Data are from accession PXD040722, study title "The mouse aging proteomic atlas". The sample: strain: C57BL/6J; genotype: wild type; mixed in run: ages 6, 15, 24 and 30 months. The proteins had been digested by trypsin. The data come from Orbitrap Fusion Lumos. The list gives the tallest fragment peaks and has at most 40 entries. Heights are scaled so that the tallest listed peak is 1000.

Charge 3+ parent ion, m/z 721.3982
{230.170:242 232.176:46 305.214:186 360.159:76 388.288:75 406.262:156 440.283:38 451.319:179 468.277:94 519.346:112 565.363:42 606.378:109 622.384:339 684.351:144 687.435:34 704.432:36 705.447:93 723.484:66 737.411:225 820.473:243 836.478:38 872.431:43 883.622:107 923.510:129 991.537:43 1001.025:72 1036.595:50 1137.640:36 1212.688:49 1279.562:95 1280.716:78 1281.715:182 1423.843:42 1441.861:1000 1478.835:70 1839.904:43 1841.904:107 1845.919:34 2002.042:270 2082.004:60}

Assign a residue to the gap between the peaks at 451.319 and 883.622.
Difference 432.303, in line with lysine (K) with a TMTpro tag (residue mass 432.302).

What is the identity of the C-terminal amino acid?
Lysine, i.e. K.

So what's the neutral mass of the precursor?
Using (m/z − 1.00728) × 3, the mass is 2161.173 Da.

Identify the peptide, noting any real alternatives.
(tmtpro)-YTDTSYEDK(tmtpro)K(tmtpro), 99%

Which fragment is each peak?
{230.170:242[?] 232.176:46[?] 305.214:186[cleaved tag] 360.159:76[?] 388.288:75[?] 406.262:156[?] 440.283:38[a1] 451.319:179[y1] 468.277:94[b1] 519.346:112[?] 565.363:42[?] 606.378:109[?] 622.384:339[?] 684.351:144[b3] 687.435:34[?] 704.432:36[?] 705.447:93[?] 723.484:66[?] 737.411:225[?] 820.473:243[?] 836.478:38[?] 872.431:43[b5] 883.622:107[y2] 923.510:129[?] 991.537:43[?] 1001.025:72[?] 1036.595:50[?] 1137.640:36[?] 1212.688:49[?] 1279.562:95[b8] 1280.716:78[?] 1281.715:182[?] 1423.843:42[?] 1441.861:1000[?] 1478.835:70[y7] 1839.904:43[?] 1841.904:107[?] 1845.919:34[?] 2002.042:270[?] 2082.004:60[?]}

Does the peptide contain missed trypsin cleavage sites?
n = 1; after K9.